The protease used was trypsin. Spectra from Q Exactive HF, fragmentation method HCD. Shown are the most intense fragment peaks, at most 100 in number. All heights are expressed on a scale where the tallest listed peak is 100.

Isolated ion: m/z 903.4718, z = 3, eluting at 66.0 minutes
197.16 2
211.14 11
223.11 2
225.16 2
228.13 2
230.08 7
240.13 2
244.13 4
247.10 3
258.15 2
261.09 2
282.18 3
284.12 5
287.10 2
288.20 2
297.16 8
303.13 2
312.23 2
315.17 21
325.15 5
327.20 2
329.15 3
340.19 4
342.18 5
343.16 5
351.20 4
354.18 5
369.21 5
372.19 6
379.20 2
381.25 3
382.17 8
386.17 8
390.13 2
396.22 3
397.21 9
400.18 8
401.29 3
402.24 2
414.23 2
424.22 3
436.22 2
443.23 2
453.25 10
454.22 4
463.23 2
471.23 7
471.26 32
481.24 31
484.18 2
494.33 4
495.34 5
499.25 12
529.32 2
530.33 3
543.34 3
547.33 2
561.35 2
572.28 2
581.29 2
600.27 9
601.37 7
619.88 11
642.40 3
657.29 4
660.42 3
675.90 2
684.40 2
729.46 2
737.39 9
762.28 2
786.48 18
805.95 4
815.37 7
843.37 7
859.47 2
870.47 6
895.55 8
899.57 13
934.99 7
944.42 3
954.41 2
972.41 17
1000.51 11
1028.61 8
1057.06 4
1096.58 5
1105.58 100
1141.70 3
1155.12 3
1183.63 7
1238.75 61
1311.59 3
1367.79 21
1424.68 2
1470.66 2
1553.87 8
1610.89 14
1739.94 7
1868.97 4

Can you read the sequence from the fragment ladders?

Charge 3+ and m/z 903.4718 put the neutral mass of the precursor at 2707.394 Da.

For the y series, read from the C-terminus and start from water plus a proton (19.018):
y2 288.20: +269.18 = a gap (could be L/I + R, in either order)
y3 401.29: +113.09 = L/I
y4 530.33: +129.04 = E
y5 601.37: +71.04 = A
y6 729.46: +128.09 = K
y7 786.48: +57.02 = G
y8 899.57: +113.09 = L/I
y9 1028.61: +129.04 = E
y10 1141.70: +113.09 = L/I
y11 1238.75: +97.05 = P
y12 1367.79: +129.04 = E
y13 1553.87: +186.08 = W
y14 1610.89: +57.02 = G
y15 1739.94: +129.05 = E
y16 1868.97: +129.03 = E
From the final y ion to the full peptide (MH+): 839.43 = a gap, not read here

b-ion ladder, read starting at the N-terminus, from a single proton (1.007):
b? 230.08: +229.07 = a gap (could be D + N, in either order)
b? 343.16: +113.08 = L/I
b? 400.18: +57.02 = G
b? 499.25: +99.07 = V
b? 1470.66: +971.41 = a gap, not read here

Joining the ladders at b 499.25 and y 1868.97: 341.19 = a gap, not read here

These singly charged ions give only part of the sequence: [gap 229.07]LGV[gap 341.19]EEGWEPLELGKAEL[gap 269.18]. L is written for L/I.

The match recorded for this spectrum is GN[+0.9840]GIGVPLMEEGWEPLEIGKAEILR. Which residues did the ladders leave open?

229.07: GN[+0.9840]G, 229.070 by calculation
341.19: PLM, 341.177 by calculation
269.18: LR, 269.185 by calculation
Peptide mass: 2707.389 Da (calculated).

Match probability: 0.95
Peaks accounted for:
211.14: int PL
228.13: int GIG
230.08: b3
261.09: int ME
288.20: y2
315.17: a4
325.15: b4-H2O
327.20: int GIGV
340.19: int EPL
342.18: int PLM
343.16: b4
372.19: a5
382.17: b5-H2O
390.13: int MEE
400.18: b5
401.29: y3
471.23: int PLME
471.26: a6
481.24: b6-H2O
499.25: b6
530.33: y4
600.27: int PLMEE
601.37: y5
619.88: y11++
657.29: int PLMEEG
684.40: y12++
729.46: y6
786.48: y7
805.95: y14++
870.47: y15++
899.57: y8
934.99: y16++
1000.51: y17++
1028.61: y9
1057.06: y18++
1096.58: y19-H2O++
1105.58: y19++
1141.70: y10
1155.12: y20++
1183.63: y21++
1238.75: y11
1367.79: y12
1470.66: b14
1553.87: y13
1610.89: y14
1739.94: y15
1868.97: y16